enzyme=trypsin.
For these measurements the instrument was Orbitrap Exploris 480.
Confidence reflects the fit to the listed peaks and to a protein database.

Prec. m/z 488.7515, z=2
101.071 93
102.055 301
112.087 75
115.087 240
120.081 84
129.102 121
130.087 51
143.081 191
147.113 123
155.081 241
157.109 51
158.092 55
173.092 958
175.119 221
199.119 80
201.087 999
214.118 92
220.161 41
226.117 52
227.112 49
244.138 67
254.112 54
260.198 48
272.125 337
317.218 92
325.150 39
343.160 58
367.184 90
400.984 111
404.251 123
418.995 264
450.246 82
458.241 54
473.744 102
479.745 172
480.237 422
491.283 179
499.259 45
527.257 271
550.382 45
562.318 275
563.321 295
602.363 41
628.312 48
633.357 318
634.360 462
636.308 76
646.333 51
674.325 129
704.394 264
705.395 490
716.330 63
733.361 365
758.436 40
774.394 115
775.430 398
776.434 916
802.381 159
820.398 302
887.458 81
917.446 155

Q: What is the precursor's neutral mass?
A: 975.488 Da, from (m/z − 1.00728) × 2.

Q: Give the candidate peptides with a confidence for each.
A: RSPGEFQR (firm, 99%)

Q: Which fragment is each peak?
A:
* 101.071 = immonium Q
* 102.055 = immonium E
* 112.087 = immonium R-NH3
* 120.081 = immonium F
* 157.109 = y1-H2O
* 158.092 = y1-NH3
* 175.119 = y1
* 227.112 = b2-NH3
* 244.138 = b2
* 367.184 = y6(2+)
* 450.246 = y3
* 479.745 = prec-H2O(2+)
* 480.237 = prec-NH3(2+)
* 499.259 = a5
* 527.257 = b5
* 636.308 = y5
* 646.333 = a6
* 674.325 = b6
* 716.330 = y6-NH3
* 733.361 = y6
* 774.394 = a7
* 802.381 = b7
* 820.398 = y7

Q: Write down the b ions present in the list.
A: b2, b5, b6 and b7.

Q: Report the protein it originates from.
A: Prohibitin-2 (PHB2, P50085), residues 3 to 10.

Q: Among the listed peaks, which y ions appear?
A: y1, y3, y5, y6 and y7.

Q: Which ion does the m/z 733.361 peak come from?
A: mz=733.361; ion=y6; description=the last 6 residues (PGEFQR), charge 1+